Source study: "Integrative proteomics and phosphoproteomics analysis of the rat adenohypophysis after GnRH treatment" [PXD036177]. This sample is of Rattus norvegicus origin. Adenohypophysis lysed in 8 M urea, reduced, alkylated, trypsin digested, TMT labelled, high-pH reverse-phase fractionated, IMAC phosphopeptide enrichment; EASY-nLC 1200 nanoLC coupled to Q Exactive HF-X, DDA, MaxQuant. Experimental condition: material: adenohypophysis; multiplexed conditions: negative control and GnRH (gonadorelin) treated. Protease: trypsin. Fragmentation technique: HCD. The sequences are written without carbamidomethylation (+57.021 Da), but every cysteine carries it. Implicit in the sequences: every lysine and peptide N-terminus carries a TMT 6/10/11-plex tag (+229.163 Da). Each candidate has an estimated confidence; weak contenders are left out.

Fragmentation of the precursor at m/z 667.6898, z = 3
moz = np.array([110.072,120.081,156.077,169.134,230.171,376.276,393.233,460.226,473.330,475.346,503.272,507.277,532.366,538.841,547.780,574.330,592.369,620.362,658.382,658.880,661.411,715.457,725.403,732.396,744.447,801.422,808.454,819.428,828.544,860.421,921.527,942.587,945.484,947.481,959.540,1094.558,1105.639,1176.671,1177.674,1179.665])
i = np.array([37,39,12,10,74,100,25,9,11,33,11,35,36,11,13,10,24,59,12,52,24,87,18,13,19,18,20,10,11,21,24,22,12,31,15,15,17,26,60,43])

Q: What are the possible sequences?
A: VMNTGSQFVM[+15.9949]EGVK - 0.99

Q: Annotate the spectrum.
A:
* 376.276 = y(1)
* 475.346 = y(2)
* 532.366 = y(3)
* 661.411 = y(4)
* 808.454 = y(5)
* 574.330 = b(3)
* 732.396 = b(5)
* 819.428 = b(6)
* 947.481 = b(7)
* 1094.558 = b(8)
* 744.447 = y(5)-64
* 801.422 = b(6)-18
* 120.081 = F immonium
* 230.171 = whole tag
Another precursor seems to contribute: YNLPLEK (2+, m/z 667.91): b(2) 507.277, b(3) 620.362, y(4) 715.457, y(5) 828.544, y(6) 942.587, b(6) 959.540